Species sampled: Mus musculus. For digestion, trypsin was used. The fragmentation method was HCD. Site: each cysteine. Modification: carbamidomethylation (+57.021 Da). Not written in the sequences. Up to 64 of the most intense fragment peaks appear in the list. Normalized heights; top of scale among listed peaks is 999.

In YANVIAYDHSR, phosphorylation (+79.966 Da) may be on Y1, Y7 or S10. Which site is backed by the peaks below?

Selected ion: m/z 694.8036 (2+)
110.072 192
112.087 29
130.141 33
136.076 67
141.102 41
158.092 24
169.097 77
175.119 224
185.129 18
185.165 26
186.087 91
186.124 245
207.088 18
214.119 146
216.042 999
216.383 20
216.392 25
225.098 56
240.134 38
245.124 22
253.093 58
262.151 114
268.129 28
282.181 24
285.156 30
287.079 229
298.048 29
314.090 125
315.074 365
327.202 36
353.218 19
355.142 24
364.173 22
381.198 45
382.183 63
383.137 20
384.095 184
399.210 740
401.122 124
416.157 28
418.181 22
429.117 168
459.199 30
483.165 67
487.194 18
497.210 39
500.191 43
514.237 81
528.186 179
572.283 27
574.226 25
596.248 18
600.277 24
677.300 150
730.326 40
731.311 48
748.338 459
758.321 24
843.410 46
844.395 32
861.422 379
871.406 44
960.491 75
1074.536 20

It sits on Y1: Y[Phospho]ANVIAYDHSR. b2 at 315.074, y6 at 748.338 and y7 at 861.422 can be matched with the modification on Y1, but not with it on Y7. Compatible with y3 at 399.210, y6 at 748.338 and y7 at 861.422: Y1. Not compatible: S10.

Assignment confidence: 0.98
Peak assignments:
mz,ion
175.119,y1 +R
262.151,y2 +S
399.210,y3 +H
514.237,y4 +D
677.300,y5 +Y
748.338,y6 +A
861.422,y7 +I
960.491,y8 +V
1074.536,y9 +N
315.074,b2 +Y[Phospho]A
429.117,b3 +N
528.186,b4 +V
158.092,y1-NH3
245.124,y2-NH3
381.198,y3-H2O
382.183,y3-NH3
497.210,y4-NH3
730.326,y6-H2O
731.311,y6-NH3
843.410,y7-H2O
844.395,y7-NH3
216.042,a1
287.079,a2
401.122,a3
500.191,a4
185.129,int(IA)
186.087,int(AN)
186.124,int(NV-CO)
207.088,int(HS-H2O)
214.119,int(NV)
225.098,int(HS)
253.093,int(DH)
285.156,int(ANV)
327.202,int(NVI)
416.157,int(YDH)
487.194,int(AYDH)
110.072,immonium H
112.087,immonium R-NH3
136.076,immonium Y